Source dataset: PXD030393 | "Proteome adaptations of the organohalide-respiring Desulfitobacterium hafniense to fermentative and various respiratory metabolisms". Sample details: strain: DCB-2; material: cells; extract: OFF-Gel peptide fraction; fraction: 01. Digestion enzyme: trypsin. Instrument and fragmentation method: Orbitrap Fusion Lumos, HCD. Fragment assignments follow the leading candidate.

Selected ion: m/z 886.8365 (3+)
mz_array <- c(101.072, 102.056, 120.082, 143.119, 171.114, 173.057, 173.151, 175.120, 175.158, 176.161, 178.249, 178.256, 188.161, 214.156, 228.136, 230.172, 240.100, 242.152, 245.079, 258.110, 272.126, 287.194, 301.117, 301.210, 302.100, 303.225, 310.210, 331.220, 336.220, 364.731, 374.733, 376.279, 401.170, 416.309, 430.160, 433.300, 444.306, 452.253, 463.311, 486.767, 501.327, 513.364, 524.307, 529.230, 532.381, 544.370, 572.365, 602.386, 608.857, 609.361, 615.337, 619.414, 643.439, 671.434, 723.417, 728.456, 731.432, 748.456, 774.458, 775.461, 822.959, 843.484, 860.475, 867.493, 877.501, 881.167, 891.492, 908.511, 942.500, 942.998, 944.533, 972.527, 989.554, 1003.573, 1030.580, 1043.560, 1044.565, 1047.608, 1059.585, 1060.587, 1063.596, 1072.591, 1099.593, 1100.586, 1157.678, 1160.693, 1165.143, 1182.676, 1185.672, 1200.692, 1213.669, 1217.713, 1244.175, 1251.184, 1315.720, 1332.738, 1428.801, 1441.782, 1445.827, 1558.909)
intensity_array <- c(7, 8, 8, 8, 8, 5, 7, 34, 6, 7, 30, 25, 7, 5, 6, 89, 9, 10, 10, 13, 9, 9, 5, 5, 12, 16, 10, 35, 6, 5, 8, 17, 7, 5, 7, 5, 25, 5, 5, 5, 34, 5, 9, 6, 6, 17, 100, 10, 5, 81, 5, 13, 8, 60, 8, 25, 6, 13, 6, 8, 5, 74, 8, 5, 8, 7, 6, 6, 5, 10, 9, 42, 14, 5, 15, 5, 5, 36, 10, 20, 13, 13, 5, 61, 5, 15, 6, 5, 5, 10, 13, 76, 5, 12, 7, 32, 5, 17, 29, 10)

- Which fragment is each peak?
  175.12 is y(1)+ +R, 532.38 is y(2)+ +K[TMT6plex], 619.41 is y(3)+ +S, 310.21 is y(3)++, 748.46 is y(4)+ +E, 374.73 is y(4)++, 877.50 is y(5)+ +E, 1047.61 is y(7)+ +GL, 524.31 is y(7)++, 1160.69 is y(8)+ +L, 1217.71 is y(9)+ +G, 609.36 is y(9)++, 1332.74 is y(10)+ +D, 1445.83 is y(11)+ +L, 723.42 is y(11)++, 1558.91 is y(12)+ +I, 908.51 is y(14)++ +EQ, 331.22 is b(1)+ +[TMT6plex]-T, 444.31 is b(2)+ +L, 501.33 is b(3)+ +G, 572.37 is b(4)+ +A, 671.43 is b(5)+ +V, 728.46 is b(6)+ +G, 843.48 is b(7)+ +D, 972.53 is b(8)+ +E, 1100.59 is b(9)+ +Q, 1213.67 is b(10)+ +I, 1441.78 is b(12)+ +LD, 602.39 is y(3)-NH3+, 731.43 is y(4)-NH3+, 860.48 is y(5)-NH3+, 1030.58 is y(7)-NH3+, 1200.69 is y(9)-NH3+, 1315.72 is y(10)-NH3+, 1428.80 is y(11)-NH3+, 1099.59 is y(19)-NH3++, 303.23 is a(1)+, 416.31 is a(2)+, 544.37 is a(4)+, 643.44 is a(5)+, 944.53 is a(8)+, 1072.59 is a(9)+, 1185.67 is a(10)+, 881.17 is p-NH3+++, 143.12 is internal-LG-CO, 171.11 is internal-LG, 173.06 is internal-GD, 214.16 is internal-QI-CO, 228.14 is internal-GAV, 240.10 is internal-EQ-H2O, 242.15 is internal-QI, 245.08 is internal-DE, 258.11 is internal-EQ, 272.13 is internal-VGD, 302.10 is internal-GDE, 401.17 is internal-VGDE, 430.16 is internal-GDEQ, 101.07 is imm. Q, 102.06 is imm. E, 230.17 is intact tag

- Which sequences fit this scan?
  [TMT6plex]-TLGAVGDEQILDGLGLEESK[TMT6plex]R
Estimated probability: 0.99
Other possibilities: nothing close

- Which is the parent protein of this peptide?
  Polyribonucleotide nucleotidyltransferase (pnp, B8FR00), residues 360 to 380.

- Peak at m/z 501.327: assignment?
  That's b(3)+ at m/z 501.327, in other words the first 3 residues (TLG), charge 1+.